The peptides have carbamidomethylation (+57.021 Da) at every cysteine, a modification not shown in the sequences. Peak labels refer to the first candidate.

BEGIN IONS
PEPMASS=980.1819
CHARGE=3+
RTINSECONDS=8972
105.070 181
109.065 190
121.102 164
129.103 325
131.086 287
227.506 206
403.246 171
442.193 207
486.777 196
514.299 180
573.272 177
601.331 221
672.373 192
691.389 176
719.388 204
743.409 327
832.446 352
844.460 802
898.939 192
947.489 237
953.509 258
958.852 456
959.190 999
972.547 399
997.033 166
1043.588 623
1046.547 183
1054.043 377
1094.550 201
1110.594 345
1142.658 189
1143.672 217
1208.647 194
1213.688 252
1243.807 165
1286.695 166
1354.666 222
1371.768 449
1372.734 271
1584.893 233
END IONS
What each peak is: y4 514.299, y5 +S 601.331, y6 +A 672.373, y7 +A 743.409, y8 +T 844.460, y9 +K 972.547, y9++ 486.777, y10 +A 1043.588, y11 +V 1142.658, y12 +A 1213.688, y14 +SA 1371.768, y17 +GGV 1584.893, y21++ 1054.043, y22++ +I 1110.594, b7 832.446, b8 +D 947.489, b9 +F 1094.550, b11 +LM[Oxidation] 1354.666, b17++ 898.939, b4-NH3 442.193, precursor-CH4SO+++ 958.852, precursor-CH4SO+++ iso1 959.190, y11 iso1 1143.672
Top candidate: KESNFLIDFLM[Oxidation]GGVSAAVAKTAASPIER
Reliability: almost certain, 99%
Precursor error: -1.1 ppm | Matched intensity: 69% | Backbone bonds with an ion: 15 of 27 | Protein: ADP,ATP carrier protein 2 (PET9, P18239) | Residues: 19-46 | Order not shown by the fragments: K1-L6, L10-M11, G12-V14, S15-A16, P25-R28

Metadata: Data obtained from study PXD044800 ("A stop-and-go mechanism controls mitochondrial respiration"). Organism of origin: Saccharomyces cerevisiae. Digestion protease: trypsin. Instrument: Orbitrap Exploris 480.